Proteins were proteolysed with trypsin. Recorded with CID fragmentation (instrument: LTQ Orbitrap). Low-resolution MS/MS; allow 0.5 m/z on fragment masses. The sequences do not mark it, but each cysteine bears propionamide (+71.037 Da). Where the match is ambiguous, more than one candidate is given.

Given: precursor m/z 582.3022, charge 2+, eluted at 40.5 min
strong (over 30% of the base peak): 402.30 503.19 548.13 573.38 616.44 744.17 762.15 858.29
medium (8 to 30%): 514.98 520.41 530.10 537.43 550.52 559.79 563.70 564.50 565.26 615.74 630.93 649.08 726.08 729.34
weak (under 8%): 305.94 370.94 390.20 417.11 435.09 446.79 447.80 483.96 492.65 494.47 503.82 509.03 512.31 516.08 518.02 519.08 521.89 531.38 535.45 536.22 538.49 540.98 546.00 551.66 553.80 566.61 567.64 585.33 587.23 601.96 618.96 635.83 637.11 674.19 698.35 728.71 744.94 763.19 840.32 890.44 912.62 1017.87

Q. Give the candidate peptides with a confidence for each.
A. TGM(+15.99)EITIPASK 99%

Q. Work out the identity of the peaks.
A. 744.17 (b7-H2O), 402.30 (y4), 762.15 (b7), 616.44 (y6), 503.19 (y9^2), 548.13 (b5), 573.38 (precursor-H2O^2), 858.29 (y8), 530.10 (b5-H2O), 729.34 (y7), 649.08 (b6), 514.98 (y5), 417.11 (b4-H2O), 763.19 (b7 13C), 305.94 (b3), 435.09 (b4), 840.32 (y8-H2O)